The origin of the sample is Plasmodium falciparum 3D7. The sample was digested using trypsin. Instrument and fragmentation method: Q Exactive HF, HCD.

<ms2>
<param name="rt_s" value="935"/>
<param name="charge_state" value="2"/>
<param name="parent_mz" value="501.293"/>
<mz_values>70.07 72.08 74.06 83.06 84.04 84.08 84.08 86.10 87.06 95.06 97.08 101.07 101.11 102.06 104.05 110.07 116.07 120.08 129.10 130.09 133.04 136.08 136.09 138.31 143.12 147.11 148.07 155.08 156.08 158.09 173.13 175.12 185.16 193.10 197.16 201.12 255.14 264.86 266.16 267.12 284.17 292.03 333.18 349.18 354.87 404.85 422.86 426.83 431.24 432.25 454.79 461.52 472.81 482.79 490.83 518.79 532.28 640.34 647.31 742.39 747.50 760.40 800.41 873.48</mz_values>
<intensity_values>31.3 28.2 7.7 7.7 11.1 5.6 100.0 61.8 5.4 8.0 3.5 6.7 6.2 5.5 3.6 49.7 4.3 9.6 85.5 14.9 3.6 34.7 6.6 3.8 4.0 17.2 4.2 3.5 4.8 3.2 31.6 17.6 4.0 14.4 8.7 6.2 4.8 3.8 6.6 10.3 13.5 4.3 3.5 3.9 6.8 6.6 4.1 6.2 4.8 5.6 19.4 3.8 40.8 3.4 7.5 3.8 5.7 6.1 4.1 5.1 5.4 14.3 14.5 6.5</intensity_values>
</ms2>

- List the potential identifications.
  KILDTFHK
Certainty: very high, 99%

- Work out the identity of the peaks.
  147.11 y_1, 284.17 y_2, 431.24 y_3, 532.28 y_4, 647.31 y_5, 760.40 y_6, 873.48 y_7, 129.10 y_1-H2O, 130.09 y_1-NH3, 266.16 y_2-H2O, 742.39 y_6-H2O, 101.11 a_1, 74.06 immonium T, 84.08 immonium K-NH3, 86.10 immonium L/I, 110.07 immonium H, 120.08 immonium F

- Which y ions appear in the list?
  y1, y2, y3, y4, y5, y6 and y7.

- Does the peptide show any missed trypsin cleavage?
  No cut occurred after K1, so the count is 1.